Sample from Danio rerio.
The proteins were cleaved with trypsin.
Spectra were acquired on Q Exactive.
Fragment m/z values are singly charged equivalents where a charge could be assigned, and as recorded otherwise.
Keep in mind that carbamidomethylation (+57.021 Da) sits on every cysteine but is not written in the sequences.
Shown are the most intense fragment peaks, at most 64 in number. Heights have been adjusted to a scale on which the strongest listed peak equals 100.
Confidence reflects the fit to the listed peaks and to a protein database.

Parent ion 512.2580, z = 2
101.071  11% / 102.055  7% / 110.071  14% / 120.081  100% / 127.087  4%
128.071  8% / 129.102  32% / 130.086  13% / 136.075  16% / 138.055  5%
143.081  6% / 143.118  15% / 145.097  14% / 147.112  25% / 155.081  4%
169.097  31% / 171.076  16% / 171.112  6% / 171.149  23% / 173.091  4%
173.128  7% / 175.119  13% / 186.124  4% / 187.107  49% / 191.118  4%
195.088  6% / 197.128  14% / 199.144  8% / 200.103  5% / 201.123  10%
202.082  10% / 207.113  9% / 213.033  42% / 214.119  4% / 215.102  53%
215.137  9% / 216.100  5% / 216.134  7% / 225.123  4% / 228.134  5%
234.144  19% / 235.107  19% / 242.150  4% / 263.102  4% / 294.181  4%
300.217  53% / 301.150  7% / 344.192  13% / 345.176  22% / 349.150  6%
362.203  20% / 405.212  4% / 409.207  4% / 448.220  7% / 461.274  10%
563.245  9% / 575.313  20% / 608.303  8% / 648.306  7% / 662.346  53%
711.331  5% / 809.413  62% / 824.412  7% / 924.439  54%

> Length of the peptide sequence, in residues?
Residue count: 9.

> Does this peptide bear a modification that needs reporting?
Modifications to report: none.

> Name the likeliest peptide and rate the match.
VDFSNVQSK (confidence 99%)

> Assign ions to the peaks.
147.112 -> y1 | 234.144 -> y2 | 362.203 -> y3 | 461.274 -> y4 | 575.313 -> y5 | 662.346 -> y6 | 809.413 -> y7 | 405.212 -> y7++ | 924.439 -> y8 | 215.102 -> b2 | 563.245 -> b5 | 129.102 -> y1-H2O | 130.086 -> y1-NH3 | 216.134 -> y2-H2O | 344.192 -> y3-H2O | 345.176 -> y3-NH3 | 187.107 -> a2 | 186.124 -> int NV-CO | 202.082 -> int SN | 207.113 -> int FS-CO | 214.119 -> int NV | 228.134 -> int VQ | 235.107 -> int FS | 263.102 -> int DF | 301.150 -> int SNV | 349.150 -> int FSN | 448.220 -> int FSNV | 101.071 -> imm Q | 120.081 -> imm F

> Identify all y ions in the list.
y1, y2, y3, y4, y5, y6, y7 and y8.